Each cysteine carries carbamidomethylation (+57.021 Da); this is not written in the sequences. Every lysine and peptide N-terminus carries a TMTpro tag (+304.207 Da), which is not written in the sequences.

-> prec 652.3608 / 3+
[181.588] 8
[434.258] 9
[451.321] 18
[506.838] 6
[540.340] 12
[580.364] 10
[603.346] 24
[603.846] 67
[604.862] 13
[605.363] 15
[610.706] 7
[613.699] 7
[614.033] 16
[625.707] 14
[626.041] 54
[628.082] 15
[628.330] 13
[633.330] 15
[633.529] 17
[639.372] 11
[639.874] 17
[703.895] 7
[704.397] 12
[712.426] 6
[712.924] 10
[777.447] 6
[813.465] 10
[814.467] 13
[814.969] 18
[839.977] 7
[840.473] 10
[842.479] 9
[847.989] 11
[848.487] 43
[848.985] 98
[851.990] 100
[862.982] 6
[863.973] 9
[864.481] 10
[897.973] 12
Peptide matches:
* ENVKES(ph)EK (90%)
Theoretical neutral mass: 1954.0594 Da; Mass error: +0.6 ppm; Share of listed intensity explained: 18%; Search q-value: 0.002; Source protein: Uncharacterized protein (PF3D7_0923400, Q8I2S2); Residues: 36-43; Protein's organism: Plasmodium falciparum; Precursor neutral mass: 1954.061 Da; Residues the ladder does not order: V3-K4
Annotated peaks: 451.321 (y1+), 580.364 (y2+), 704.397 (y6++), 434.258 (b1+), 540.340 (b4++), 604.862 (b5++), 712.426 (y7-H3PO4++), 639.372 (b6-H3PO4++), 703.895 (b7-H3PO4++), 605.363 (b5++ 13C), 639.874 (b6-H3PO4++ 13C), 712.924 (y7-H3PO4++ 13C)

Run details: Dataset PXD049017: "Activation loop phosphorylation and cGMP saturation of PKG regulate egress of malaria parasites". Taxonomy: Plasmodium falciparum 3D7. Sample conditions: strain: 3D7; material: schizonts; treatment: compound 2 for 2 h then washout for 15 min; extract: phosphopeptides (SMOAC TiO2 and Fe-NTA), high pH reversed-phase fraction; tmt mix: PKG-GFP control, pkg T695A and pkg T695E lines (rapamycin treated), 3 biological x 2 technical replicates; fraction: 4. Cleavage enzyme: trypsin. Mass spectrometer Orbitrap Eclipse, fragmentation CID.